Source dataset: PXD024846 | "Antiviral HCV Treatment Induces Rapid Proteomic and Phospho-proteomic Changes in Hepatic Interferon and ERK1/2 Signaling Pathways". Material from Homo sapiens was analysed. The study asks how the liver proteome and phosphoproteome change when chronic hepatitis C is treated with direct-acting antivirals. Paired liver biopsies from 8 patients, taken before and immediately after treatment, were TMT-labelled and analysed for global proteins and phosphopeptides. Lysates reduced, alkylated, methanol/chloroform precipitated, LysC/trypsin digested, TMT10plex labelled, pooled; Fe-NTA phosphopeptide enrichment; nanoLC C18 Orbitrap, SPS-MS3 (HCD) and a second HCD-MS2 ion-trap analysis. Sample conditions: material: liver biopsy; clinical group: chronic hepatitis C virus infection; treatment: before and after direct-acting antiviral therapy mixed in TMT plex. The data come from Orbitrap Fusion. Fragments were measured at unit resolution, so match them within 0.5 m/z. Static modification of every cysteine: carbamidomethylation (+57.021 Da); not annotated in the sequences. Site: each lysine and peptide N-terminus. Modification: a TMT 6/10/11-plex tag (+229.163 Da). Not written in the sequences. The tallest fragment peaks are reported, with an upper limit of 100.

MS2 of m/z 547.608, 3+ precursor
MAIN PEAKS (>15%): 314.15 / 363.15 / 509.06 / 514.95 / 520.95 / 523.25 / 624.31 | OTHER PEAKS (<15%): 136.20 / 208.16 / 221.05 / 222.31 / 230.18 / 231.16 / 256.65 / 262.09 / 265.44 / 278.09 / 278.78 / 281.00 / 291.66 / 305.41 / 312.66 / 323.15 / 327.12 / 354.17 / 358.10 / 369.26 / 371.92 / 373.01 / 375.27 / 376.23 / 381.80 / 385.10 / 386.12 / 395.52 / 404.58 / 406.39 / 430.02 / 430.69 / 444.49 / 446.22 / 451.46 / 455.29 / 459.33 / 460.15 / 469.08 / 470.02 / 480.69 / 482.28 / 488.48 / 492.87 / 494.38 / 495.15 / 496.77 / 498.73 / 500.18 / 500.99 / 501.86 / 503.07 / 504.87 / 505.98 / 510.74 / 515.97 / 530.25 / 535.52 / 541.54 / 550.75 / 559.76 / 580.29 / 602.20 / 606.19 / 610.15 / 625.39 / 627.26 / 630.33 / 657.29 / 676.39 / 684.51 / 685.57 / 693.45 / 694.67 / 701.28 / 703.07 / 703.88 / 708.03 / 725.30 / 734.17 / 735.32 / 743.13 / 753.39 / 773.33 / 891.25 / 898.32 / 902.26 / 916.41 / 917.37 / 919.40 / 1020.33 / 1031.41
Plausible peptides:
- RGS[Phospho]DYETFK - 0.99
Molecular formula: C64[13C]8H112N15[15N]2O24P
Share of listed intensity explained: 58%
Taxon: Homo sapiens
Identified fragments: 222.31 -> b2++; 256.65 -> b3-H3PO4++; 262.09 -> y2++; 314.15 -> b4-H3PO4++; 363.15 -> b4++; 376.23 -> y1; 395.52 -> b5-H3PO4++; 460.15 -> b6-H3PO4++; 509.06 -> b6++; 510.74 -> b7-H3PO4++; 514.95 -> prec-H3PO4+++; 523.25 -> y2; 541.54 -> prec-H2O+++; 610.15 -> b3; 624.31 -> y3; 625.39 -> y3 13C; 627.26 -> b4-H3PO4; 735.32 -> y4-H2O; 753.39 -> y4; 916.41 -> y5; 917.37 -> y5 13C